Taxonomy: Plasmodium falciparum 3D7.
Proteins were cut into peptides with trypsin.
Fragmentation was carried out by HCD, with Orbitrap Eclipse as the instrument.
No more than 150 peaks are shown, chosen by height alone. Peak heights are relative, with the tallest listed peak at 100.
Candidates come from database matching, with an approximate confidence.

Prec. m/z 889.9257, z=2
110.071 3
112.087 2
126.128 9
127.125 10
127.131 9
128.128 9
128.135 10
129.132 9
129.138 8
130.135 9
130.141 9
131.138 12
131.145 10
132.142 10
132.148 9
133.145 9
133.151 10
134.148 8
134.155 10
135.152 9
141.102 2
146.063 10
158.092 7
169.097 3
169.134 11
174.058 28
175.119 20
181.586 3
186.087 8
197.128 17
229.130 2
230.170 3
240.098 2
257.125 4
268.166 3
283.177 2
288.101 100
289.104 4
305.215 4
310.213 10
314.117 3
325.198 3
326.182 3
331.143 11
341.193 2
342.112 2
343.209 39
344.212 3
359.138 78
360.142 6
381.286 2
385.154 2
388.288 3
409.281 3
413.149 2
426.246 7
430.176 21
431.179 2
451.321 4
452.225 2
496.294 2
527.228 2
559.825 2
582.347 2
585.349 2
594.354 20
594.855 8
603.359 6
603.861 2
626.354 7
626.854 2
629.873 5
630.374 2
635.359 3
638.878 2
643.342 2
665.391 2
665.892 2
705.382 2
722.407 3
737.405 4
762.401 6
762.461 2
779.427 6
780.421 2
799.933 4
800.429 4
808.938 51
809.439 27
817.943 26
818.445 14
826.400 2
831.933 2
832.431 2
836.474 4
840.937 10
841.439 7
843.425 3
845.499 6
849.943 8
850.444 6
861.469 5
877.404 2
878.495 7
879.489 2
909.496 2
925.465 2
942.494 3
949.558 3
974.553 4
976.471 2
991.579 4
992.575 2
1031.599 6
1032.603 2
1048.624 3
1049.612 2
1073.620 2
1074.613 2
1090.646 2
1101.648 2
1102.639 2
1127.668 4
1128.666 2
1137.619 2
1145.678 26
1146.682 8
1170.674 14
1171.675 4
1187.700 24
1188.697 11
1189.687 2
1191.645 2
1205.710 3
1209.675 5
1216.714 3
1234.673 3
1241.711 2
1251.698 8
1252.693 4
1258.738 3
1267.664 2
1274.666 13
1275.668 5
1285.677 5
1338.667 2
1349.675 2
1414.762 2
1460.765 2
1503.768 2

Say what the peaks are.
* 175.12 = y1
* 343.21 = y3
* 1349.68 = y12
* 174.06 = b1
* 288.10 = b2
* 359.14 = b3
* 430.18 = b4
* 527.23 = b5
* 158.09 = y1-NH3
* 229.13 = y2-NH3
* 325.20 = y3-H2O
* 326.18 = y3-NH3
* 426.25 = y4-H3PO4
* 582.35 = y5-H3PO4
* 843.43 = y8-H3PO4
* 877.40 = y8-CH4SO
* 942.49 = y9-H3PO4
* 976.47 = y9-CH4SO
* 1251.70 = y12-H3PO4
* 1285.68 = y12-CH4SO
* 626.35 = y12-H3PO4(2+)
* 342.11 = b3-NH3
* 413.15 = b4-NH3
* 1338.67 = b13-H3PO4
* 146.06 = a1
* 331.14 = a3
* 840.94 = p-H3PO4(2+)
* 141.10 = internal-AP-CO
* 169.10 = internal-AP
* 169.13 = internal-PV-CO
* 186.09 = internal-NA
* 197.13 = internal-PV
* 257.13 = internal-NAA
* 268.17 = internal-APV
* 310.21 = internal-PVI
* 409.28 = internal-PVIV
* 112.09 = imm R-NH3
* 126.13 = reporter ion
* 127.13 = reporter ion
* 127.13 = reporter ion
* 128.13 = reporter ion
* 128.14 = reporter ion
* 129.13 = reporter ion
* 129.14 = reporter ion
* 130.14 = reporter ion
* 130.14 = reporter ion
* 131.14 = reporter ion
* 131.15 = reporter ion
* 132.14 = reporter ion
* 132.15 = reporter ion
* 133.15 = reporter ion
* 133.15 = reporter ion
* 134.15 = reporter ion
* 134.16 = reporter ion
* 135.15 = reporter ion
* 289.10 = b2+i
* 344.21 = y3+i
* 360.14 = b3+i
* 431.18 = b4+i
* 626.85 = y12-H3PO4(2+)+i
* 841.44 = p-H3PO4(2+)+i
* 1252.69 = y12-H3PO4+i

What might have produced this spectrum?
1. (ac)-MNAAPVIVGGM(ox)RT(ph)PAR [0.99]

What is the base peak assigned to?
That peak, m/z 288.101, is b2: the first 2 residues (MN), charge 1+.

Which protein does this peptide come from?
Protein transport protein Sec61 subunit beta (PF3D7_0821800, C0H4W6), residues 1 to 16.

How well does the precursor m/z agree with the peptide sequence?
Theory gives m/z 889.9257; the error is then 0.0 ppm.

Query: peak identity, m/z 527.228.
At m/z 527.228 the ion is b5, which denotes the first 5 residues (MNAAP), charge 1+.